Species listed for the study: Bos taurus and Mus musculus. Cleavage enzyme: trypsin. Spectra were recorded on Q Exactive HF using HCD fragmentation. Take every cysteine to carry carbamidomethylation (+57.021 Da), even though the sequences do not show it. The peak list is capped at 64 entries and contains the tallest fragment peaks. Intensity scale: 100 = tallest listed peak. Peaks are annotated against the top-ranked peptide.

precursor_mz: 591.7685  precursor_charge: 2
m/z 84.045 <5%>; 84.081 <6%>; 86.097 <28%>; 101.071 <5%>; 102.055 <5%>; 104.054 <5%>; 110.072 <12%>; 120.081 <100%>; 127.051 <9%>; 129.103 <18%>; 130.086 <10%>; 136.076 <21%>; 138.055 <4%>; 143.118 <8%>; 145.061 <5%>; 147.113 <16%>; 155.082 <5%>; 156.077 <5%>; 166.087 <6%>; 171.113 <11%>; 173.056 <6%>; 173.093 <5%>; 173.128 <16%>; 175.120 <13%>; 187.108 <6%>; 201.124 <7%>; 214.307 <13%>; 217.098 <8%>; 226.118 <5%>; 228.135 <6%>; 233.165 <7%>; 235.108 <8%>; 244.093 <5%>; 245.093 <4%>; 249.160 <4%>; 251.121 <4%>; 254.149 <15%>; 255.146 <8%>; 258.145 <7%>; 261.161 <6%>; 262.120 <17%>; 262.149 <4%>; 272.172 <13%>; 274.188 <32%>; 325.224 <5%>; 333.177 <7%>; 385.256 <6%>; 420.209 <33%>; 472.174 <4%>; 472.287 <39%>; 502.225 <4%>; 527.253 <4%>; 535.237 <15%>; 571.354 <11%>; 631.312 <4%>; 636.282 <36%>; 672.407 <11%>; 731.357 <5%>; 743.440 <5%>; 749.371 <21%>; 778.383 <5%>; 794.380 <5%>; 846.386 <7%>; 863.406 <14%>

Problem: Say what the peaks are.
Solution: y1 +K 147.113, y3 +GE 333.177, y4 +S 420.209, y5 +D 535.237, y6 +T 636.282, y7 +L 749.371, y8 +N 863.406, b2 +GD 173.056, y1-H2O 129.103, y1-NH3 130.086, y2-H2O 258.145, y7-H2O 731.357, y8-NH3 846.386, a2 145.061, internal NL 228.135, internal FN 262.120, immonium E-H2O 84.045, immonium K-NH3 84.081, immonium L/I 86.097, immonium E 102.055, immonium F 120.081

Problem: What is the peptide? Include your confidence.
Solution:
  GDFNLTDSGEK | firm, 99%